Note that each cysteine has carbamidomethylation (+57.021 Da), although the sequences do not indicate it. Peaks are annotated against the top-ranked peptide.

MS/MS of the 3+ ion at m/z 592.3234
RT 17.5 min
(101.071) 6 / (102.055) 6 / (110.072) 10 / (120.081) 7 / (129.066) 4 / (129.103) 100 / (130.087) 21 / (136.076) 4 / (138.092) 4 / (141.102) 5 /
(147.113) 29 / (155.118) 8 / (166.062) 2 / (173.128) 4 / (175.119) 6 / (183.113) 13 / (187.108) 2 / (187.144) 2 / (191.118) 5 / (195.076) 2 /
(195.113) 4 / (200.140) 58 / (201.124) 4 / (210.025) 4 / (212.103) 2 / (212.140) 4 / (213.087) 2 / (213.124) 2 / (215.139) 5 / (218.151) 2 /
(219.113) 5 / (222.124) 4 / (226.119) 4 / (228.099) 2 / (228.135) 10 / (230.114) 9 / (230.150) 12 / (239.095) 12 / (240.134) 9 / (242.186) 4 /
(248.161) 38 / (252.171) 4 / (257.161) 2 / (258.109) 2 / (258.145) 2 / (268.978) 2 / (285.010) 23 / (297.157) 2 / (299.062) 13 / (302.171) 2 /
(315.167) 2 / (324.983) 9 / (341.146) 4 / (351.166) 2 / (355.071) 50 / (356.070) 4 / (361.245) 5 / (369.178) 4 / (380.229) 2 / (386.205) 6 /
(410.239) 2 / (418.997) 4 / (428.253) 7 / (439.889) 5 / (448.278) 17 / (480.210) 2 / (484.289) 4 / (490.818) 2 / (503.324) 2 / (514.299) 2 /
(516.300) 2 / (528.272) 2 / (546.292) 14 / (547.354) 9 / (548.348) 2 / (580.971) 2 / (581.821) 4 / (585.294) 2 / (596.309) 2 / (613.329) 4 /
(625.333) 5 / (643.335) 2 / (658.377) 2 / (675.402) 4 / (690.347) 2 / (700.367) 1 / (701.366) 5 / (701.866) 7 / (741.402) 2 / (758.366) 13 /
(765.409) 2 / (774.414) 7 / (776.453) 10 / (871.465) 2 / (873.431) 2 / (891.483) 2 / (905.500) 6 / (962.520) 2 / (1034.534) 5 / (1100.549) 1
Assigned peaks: y1 +K (147.11) | y2 +T (248.16) | y3 +I (361.25) | y4 +S (448.28) | y5 +V (547.35) | y6 +Q (675.40) | y7 +T (776.45) | y8 +E (905.50) | y9 +E (1034.53) | y10^2+ +K (581.82) | y13^2+ +KQE (774.41) | b2 +NL (228.14) | b4 +KQ (484.29) | b5 +E (613.33) | b9 (1100.55) | y1-18 (129.10) | y1-17 (130.09) | y2-18 (230.15) | y6-17 (658.38) | y12-18^2+ (701.37) | y12-17^2+ (701.87) | y13-18^2+ (765.41) | b5-17 (596.31) | a2 (200.14) | int. SIT (302.17) | int. KQE (386.21) | int. KQEK (514.30) | imm Q (101.07) | imm E (102.06)
Proposed sequence: NLKQEKEETQVSITK, very strong
Molecular formula: C75H131N21O28
Monoisotopic mass: 1773.9472 Da
Share of listed intensity explained: 51%
Bond coverage: 12 of 14
Protein's organism: Homo sapiens
Looks chimeric with: ADKIPDPTGSGK/2 at m/z 593.31, with b3 (315.17) | b4 (428.25) | y6 (546.29) | y8 (758.37)

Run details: Sample from Homo sapiens. Experimental condition: material: ejaculated spermatozoa. The digest was prepared with trypsin. Peptide fragmentation: HCD.